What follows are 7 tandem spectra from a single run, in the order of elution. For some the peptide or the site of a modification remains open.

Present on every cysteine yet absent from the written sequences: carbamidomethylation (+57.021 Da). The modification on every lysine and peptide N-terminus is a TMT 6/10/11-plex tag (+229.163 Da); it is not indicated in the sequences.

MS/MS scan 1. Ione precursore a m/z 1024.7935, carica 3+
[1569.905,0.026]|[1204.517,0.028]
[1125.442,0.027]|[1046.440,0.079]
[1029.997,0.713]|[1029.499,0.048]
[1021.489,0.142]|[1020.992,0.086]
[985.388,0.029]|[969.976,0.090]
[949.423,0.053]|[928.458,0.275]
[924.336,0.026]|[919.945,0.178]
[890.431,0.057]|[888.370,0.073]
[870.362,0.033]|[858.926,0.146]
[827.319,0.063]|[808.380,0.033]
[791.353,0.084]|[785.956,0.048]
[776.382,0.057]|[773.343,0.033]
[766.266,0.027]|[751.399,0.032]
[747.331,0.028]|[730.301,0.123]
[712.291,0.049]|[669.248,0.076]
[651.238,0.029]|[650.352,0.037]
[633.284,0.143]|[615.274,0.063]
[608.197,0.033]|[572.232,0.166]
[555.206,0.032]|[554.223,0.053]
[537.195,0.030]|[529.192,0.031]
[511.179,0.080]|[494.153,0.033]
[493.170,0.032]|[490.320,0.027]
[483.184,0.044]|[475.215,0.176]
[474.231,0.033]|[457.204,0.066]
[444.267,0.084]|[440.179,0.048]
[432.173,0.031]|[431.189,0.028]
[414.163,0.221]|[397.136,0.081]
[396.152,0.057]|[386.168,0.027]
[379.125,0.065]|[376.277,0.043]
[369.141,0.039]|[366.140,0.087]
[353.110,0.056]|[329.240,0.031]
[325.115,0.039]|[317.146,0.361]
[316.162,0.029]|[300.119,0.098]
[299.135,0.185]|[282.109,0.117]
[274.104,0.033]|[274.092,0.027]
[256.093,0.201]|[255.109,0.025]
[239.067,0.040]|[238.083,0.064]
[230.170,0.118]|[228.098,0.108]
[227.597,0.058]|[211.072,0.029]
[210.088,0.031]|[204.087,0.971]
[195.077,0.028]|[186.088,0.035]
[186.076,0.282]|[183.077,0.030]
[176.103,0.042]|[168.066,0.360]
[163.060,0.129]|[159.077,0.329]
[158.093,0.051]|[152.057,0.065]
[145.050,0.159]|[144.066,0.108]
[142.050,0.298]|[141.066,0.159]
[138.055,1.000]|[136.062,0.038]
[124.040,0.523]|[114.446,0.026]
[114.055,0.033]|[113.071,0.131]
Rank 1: VDCTANTNTCNK with an N-glycan of about 1216 Da, composition not settled (prob. 0.90)
Precursor neutral mass: 3071.359 Da
Fragment ions: 138.055 HexNAc fragment, 144.066 HexNAc fragment, 168.066 HexNAc-2H2O, 186.076 HexNAc-H2O, 204.087 HexNAc, 230.170 whole tag, 299.135 internal TNT-18, 317.146 internal TNT, 329.240 b1, 366.140 HexHexNAc, 376.277 y1, 431.189 internal NTNT, 444.267 b2, 490.320 y2, 650.352 y3, 751.399 y4, 776.382 b5, 890.431 b6, 928.458 Y0^2, 1029.997 Y1^2

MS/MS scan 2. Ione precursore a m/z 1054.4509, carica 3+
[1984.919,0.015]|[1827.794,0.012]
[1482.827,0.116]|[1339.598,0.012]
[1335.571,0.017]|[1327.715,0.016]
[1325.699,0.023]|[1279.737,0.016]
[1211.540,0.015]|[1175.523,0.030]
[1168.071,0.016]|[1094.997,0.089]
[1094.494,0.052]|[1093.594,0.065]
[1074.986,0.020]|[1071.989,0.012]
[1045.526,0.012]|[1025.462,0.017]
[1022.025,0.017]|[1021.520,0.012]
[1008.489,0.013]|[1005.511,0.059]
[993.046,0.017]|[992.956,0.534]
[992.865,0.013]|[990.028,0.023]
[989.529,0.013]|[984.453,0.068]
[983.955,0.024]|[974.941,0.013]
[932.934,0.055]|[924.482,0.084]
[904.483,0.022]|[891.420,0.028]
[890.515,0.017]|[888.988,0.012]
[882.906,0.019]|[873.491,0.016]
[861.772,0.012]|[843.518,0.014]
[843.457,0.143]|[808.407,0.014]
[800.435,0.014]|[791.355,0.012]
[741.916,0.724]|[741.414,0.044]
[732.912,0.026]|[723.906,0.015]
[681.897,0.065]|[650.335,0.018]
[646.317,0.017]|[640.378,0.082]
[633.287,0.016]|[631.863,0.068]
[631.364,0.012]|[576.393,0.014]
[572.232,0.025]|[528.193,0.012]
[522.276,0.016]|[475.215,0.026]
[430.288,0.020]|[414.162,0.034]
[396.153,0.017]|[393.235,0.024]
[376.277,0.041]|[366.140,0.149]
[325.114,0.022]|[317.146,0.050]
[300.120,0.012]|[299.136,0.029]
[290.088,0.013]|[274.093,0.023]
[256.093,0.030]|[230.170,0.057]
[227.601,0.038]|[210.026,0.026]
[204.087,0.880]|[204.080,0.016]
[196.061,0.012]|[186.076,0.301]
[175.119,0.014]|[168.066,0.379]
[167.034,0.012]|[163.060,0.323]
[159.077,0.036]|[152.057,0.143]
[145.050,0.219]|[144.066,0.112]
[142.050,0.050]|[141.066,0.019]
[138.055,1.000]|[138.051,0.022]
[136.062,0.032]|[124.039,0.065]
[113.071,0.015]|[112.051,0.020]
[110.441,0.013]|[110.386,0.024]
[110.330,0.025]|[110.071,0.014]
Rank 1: YEQGTGCWQGPNR carrying about 1379 Da of N-glycan of unsettled composition, taking the precursor as the M+1 isotope peak (prob. 0.90)
Precursor neutral mass: 3160.331 Da
Fragment ions: 138.055 HexNAc fragment, 141.066 internal GT-18, 144.066 HexNAc fragment, 159.077 internal GT, 168.066 HexNAc-2H2O, 175.119 y1, 186.076 HexNAc-H2O, 204.087 HexNAc, 230.170 whole tag, 366.140 HexHexNAc, 393.235 b1, 522.276 b2, 528.193 Hex2HexNAc, 650.335 b3, 808.407 b5, 891.420 Y0^2, 992.956 Y1^2, 1025.462 b7, 1094.494 Y2^2, 1094.997 Y2^2 iso1, 1175.523 Y3^2, 1211.540 b8, 1339.598 b9, 1984.919 Y1

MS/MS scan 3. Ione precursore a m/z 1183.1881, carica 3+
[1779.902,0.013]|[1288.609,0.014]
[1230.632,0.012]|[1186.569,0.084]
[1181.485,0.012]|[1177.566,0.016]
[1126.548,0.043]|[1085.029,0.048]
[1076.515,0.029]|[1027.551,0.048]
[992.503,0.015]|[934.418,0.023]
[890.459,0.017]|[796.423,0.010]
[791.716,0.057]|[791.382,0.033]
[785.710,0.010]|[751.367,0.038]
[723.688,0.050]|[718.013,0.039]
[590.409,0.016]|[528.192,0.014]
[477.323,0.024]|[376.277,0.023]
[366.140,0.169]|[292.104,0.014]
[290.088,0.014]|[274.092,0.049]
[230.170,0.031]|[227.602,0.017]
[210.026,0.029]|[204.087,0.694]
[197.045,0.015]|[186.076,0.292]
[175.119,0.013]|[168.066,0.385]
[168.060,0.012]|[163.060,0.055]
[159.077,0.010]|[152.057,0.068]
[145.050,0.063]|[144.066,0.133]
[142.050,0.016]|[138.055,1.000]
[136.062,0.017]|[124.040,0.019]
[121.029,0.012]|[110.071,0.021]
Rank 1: DTCAQECSHFNLTK plus an N-glycan near 1379 Da; its composition is open (prob. 0.90)
Precursor neutral mass: 3546.542 Da
Fragment ions: 110.071 imm H, 138.055 HexNAc fragment, 144.066 HexNAc fragment, 168.066 HexNAc-2H2O, 186.076 HexNAc-H2O, 204.087 HexNAc, 230.170 whole tag, 366.140 HexHexNAc, 376.277 y1, 477.323 y2, 528.192 Hex2HexNAc, 590.409 y3, 723.688 Y0^3, 791.382 Y1^3, 791.716 Y1^3 iso1, 934.418 b6, 1085.029 Y0^2, 1181.485 b8, 1186.569 Y1^2

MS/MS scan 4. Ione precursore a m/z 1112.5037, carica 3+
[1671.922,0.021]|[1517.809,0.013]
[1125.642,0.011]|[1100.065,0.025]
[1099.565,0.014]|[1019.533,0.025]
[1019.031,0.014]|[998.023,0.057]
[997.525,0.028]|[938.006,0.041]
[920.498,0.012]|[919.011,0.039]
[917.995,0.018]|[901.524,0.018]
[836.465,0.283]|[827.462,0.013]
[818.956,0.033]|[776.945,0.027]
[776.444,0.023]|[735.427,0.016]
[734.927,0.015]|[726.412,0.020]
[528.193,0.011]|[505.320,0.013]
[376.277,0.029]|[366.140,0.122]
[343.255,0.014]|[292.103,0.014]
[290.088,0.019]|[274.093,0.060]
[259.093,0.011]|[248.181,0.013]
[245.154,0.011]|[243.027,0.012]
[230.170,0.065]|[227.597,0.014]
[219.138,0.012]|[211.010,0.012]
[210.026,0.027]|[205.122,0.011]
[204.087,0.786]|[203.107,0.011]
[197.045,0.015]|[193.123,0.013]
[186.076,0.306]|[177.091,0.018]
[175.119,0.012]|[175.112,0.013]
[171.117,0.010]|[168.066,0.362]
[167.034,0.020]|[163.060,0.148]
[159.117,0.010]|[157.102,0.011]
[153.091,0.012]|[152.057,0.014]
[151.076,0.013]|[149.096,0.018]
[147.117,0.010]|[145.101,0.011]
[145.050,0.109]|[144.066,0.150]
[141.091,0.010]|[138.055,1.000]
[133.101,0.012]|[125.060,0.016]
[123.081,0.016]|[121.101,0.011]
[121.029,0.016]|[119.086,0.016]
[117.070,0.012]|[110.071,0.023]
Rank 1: NFSLSSVEK plus an N-glycan near 1865 Da; its composition is open, taking the precursor as the M+2 isotope peak (prob. 0.90)
Precursor neutral mass: 3334.489 Da
Fragment ions: 138.055 HexNAc fragment, 144.066 HexNAc fragment, 168.066 HexNAc-2H2O, 186.076 HexNAc-H2O, 204.087 HexNAc, 230.170 whole tag, 366.140 HexHexNAc, 376.277 y1, 505.320 y2, 528.193 Hex2HexNAc, 734.927 Y0^2, 735.427 Y0^2 iso1, 836.465 Y1^2, 938.006 Y2^2, 1019.031 Y3^2, 1019.533 Y3^2 iso1, 1100.065 Y4^2, 1125.642 y8, 1671.922 Y1

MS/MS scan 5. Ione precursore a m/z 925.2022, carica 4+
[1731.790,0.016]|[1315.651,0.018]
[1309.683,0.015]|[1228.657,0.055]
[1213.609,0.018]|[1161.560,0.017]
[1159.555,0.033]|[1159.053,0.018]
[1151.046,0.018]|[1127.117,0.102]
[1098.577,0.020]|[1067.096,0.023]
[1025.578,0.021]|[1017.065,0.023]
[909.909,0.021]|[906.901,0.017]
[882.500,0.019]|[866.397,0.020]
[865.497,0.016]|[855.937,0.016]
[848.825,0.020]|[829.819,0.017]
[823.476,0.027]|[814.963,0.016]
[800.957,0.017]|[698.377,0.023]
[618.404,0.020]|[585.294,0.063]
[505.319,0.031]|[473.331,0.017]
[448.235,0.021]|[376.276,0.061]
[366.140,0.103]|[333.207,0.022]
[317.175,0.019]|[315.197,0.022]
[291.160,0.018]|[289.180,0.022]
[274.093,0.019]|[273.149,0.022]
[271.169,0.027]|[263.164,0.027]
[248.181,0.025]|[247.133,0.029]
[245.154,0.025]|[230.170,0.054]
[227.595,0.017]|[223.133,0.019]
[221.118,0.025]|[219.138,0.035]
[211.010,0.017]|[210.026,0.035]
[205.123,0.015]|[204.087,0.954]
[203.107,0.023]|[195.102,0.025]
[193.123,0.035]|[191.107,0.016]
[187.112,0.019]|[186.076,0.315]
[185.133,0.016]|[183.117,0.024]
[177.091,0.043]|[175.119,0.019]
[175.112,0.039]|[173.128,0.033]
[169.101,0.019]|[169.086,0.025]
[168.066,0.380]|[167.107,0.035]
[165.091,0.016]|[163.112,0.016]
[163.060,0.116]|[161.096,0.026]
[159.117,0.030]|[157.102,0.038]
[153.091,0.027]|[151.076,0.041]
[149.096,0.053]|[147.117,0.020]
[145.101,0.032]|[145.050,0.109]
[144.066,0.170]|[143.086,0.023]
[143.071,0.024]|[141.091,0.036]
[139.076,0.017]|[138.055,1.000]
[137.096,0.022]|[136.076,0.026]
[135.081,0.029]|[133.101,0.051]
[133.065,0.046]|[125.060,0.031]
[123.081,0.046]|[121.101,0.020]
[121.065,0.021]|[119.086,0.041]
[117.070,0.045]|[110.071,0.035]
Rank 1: ESNSTSLTQAALLEK, glycosylated (about 1648 Da of glycan, composition uncertain) (prob. 0.90)
Precursor neutral mass: 3696.780 Da
Fragment ions: 138.055 HexNAc fragment, 144.066 HexNAc fragment, 168.066 HexNAc-2H2O, 186.076 HexNAc-H2O, 204.087 HexNAc, 230.170 whole tag, 366.140 HexHexNAc, 376.276 y1, 505.319 y2, 618.404 y3, 1025.578 Y0^2, 1127.117 Y1^2, 1228.657 Y2^2, 1309.683 Y3^2

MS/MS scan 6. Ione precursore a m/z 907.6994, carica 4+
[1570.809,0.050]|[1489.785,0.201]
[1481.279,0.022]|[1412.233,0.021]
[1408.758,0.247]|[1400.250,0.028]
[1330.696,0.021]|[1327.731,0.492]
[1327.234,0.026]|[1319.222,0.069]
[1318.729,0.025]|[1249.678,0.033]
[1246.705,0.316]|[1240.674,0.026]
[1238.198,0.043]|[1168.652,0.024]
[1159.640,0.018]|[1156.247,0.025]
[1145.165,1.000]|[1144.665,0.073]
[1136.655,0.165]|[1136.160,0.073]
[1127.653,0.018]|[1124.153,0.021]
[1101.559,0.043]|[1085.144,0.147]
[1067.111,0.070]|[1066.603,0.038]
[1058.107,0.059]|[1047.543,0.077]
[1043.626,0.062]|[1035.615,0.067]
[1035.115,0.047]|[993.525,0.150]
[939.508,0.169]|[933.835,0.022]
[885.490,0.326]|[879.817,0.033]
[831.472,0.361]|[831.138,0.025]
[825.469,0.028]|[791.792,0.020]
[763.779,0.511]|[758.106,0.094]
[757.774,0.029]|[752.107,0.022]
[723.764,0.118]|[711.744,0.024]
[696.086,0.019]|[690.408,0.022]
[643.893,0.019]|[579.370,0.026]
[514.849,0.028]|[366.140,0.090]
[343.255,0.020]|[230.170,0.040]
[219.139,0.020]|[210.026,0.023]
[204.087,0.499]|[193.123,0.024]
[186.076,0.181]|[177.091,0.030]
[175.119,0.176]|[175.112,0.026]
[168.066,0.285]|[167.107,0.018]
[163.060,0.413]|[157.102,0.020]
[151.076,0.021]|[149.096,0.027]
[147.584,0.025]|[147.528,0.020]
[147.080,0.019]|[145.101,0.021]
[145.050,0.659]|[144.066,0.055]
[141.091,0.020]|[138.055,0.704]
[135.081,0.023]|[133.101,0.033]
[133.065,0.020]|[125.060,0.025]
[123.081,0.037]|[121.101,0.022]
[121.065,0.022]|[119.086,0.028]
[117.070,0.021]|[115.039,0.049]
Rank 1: LN(+1540.53)LTEEEKLLNRR picked at isotope +1 (prob. 0.90)
Mods: an N-glycan of composition HexNAc2Hex7 on N2
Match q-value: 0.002
Precursor neutral mass: 3626.768 Da (M+1 peak)
Fragment ions: 138.055 HexNAc fragment, 144.066 HexNAc fragment, 168.066 HexNAc-2H2O, 175.119 y1, 186.076 HexNAc-H2O, 204.087 HexNAc, 230.170 whole tag, 343.255 b1, 366.140 HexHexNAc, 514.849 y6^2, 579.370 y7^2, 643.893 y8^2, 696.086 Y0^3, 763.779 Y1^3, 831.472 Y2^3, 885.490 Y3^3, 939.508 Y4^3, 993.525 Y5^3, 1043.626 Y0^2, 1145.165 Y1^2, 1246.705 Y2^2, 1327.731 Y3^2, 1408.758 Y4^2, 1489.785 Y5^2

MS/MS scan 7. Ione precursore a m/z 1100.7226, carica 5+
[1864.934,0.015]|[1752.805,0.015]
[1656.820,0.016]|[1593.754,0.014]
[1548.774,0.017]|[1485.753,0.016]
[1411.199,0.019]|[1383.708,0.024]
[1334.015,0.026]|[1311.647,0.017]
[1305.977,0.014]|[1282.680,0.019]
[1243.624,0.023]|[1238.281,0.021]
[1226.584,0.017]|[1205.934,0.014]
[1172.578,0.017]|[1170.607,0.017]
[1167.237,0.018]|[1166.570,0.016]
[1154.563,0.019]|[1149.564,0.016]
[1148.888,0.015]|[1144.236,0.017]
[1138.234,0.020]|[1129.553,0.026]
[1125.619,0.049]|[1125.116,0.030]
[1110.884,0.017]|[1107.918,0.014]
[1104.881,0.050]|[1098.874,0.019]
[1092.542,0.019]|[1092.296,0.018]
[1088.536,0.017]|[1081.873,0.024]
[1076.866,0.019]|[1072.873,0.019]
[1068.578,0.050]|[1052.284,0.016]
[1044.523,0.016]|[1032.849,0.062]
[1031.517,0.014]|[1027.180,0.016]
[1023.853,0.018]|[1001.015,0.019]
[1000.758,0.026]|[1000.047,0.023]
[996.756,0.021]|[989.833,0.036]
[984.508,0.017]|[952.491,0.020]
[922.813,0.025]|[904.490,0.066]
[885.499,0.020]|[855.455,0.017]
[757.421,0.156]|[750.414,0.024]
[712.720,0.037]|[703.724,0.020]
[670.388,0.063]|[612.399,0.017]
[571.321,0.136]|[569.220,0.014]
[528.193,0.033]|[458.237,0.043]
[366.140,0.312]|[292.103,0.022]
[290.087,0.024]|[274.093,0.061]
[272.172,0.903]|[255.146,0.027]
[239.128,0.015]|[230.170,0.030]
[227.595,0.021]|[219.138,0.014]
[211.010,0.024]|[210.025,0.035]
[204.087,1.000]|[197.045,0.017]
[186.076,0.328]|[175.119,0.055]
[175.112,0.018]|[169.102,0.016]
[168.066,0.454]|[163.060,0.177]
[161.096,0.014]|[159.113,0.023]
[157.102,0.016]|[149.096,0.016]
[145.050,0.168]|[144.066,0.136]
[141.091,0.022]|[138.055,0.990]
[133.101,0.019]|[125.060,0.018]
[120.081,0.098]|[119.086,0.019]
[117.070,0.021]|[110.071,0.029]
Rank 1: no peptide assigned
Precursor neutral mass: 5498.577 Da

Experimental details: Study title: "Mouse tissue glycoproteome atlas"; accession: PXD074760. Source organism: Mus musculus. RIPA lysis, acetone precipitation, reduction/alkylation, trypsin digestion, TMT11plex labelling per tissue (5 male, 5 female, pooled reference), ZIC-HILIC glycopeptide enrichment; nanoLC on Aurora column, Orbitrap Exploris 240, positive DDA, stepped HCD for glycopeptides. The sample: strain: C57BL/6N; material: small intestine; extract: glycopeptide enriched (ZIC-HILIC); sex: 5 male and 5 female mice plus pooled reference in one TMT set. Protease for the digest: trypsin. The spectra come from Orbitrap Exploris 240, and fragmentation was by HCD.